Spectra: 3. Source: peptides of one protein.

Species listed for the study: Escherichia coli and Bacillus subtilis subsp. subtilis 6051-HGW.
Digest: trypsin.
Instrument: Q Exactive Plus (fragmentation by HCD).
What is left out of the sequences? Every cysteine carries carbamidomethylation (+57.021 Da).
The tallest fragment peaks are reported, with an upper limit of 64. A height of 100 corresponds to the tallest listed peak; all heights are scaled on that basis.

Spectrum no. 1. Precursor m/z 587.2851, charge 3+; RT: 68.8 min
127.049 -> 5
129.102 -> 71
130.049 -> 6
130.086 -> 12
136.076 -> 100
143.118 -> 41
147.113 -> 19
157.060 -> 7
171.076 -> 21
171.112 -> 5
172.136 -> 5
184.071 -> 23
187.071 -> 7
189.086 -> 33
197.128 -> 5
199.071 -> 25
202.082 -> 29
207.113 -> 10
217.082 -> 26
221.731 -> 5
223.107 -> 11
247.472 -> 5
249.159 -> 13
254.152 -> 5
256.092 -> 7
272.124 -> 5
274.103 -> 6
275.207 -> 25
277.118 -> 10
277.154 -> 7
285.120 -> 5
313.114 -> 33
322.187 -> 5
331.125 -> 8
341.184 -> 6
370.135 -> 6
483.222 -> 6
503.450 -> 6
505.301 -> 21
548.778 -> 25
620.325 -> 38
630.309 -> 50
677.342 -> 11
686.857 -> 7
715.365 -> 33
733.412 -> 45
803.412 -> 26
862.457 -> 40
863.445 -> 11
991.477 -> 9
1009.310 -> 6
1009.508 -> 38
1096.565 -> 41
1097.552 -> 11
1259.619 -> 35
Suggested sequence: GGSEGIYSFELDTEKK
Estimated confidence: 0.99
Peaks accounted for: [(129.102, "y1-H2O"), (130.086, "y1-NH3"), (136.076, "Y immonium"), (143.118, "internal GI-CO"), (147.113, "y1"), (171.112, "internal GI"), (184.071, "b3-H2O"), (187.071, "internal EG"), (189.086, "internal SE-CO"), (199.071, "internal SE-H2O"), (202.082, "b3"), (217.082, "internal SE"), (249.159, "internal IY-CO"), (256.092, "internal GSE-H2O"), (274.103, "internal GSE"), (275.207, "y2"), (277.118, "internal FE"), (277.154, "internal IY"), (313.114, "b4-H2O"), (331.125, "b4"), (370.135, "b5-H2O"), (483.222, "b6-H2O"), (505.301, "y4"), (548.778, "y9 2+"), (620.325, "y5"), (630.309, "y10 2+"), (686.857, "y11 2+"), (715.365, "y12 2+"), (733.412, "y6"), (862.457, "y7"), (1009.508, "y8"), (1096.565, "y9"), (1259.619, "y10")]

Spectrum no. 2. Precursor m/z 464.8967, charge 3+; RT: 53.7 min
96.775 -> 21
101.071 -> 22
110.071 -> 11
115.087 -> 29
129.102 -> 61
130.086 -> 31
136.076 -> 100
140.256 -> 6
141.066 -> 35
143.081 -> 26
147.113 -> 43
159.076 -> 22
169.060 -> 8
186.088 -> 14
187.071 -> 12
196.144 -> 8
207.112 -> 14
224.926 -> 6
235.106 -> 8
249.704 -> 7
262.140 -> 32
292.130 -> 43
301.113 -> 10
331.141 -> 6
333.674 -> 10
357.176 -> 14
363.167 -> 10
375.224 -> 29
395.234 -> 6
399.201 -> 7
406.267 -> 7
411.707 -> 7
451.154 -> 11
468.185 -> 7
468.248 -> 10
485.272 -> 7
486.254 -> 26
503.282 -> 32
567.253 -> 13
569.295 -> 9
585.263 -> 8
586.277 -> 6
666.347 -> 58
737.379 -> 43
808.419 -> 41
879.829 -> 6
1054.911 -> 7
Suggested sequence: ADGQGGVAAYQIDK
Estimated confidence: 0.99
Peaks accounted for: [(101.071, "Q immonium"), (115.087, "internal AA-CO"), (129.102, "y1-H2O"), (130.086, "y1-NH3"), (136.076, "Y immonium"), (143.081, "internal AA"), (147.113, "y1"), (159.076, "a2"), (169.060, "b2-H2O"), (186.088, "internal GQ"), (187.071, "b2"), (207.112, "internal AY-CO"), (235.106, "internal AY"), (262.140, "y2"), (292.130, "internal YQ"), (301.113, "internal DGQ"), (333.674, "y5 2+"), (357.176, "internal QID"), (363.167, "internal AYQ"), (375.224, "y3"), (468.185, "b6-H2O"), (485.272, "y4-H2O"), (486.254, "y4-NH3"), (503.282, "y4"), (567.253, "b7-H2O"), (585.263, "b7"), (666.347, "y5"), (737.379, "y6"), (808.419, "y7")]

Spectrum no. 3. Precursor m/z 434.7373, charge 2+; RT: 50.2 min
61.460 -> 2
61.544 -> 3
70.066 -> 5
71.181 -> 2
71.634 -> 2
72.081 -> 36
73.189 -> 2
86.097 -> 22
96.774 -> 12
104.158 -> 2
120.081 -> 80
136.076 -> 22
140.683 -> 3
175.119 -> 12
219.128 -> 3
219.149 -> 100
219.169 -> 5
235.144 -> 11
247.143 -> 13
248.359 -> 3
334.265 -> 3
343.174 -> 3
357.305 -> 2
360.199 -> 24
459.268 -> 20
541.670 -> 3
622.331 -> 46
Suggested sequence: FVYVANR
Estimated confidence: 0.95
Peaks accounted for: [(72.081, "V immonium"), (120.081, "F immonium"), (136.076, "Y immonium"), (175.119, "y1"), (219.149, "a2"), (247.143, "b2"), (343.174, "y3-NH3"), (360.199, "y3"), (459.268, "y4"), (622.331, "y5")]

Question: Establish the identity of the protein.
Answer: 6-phosphogluconolactonase (pgl, O34499, Bacillus subtilis).

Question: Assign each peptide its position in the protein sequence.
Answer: GGSEGIYSFELDTEKK (14-29), ADGQGGVAAYQIDK (61-74), FVYVANR (258-264).

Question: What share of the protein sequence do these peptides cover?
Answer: Covered: 37 of 349 residues = 11%.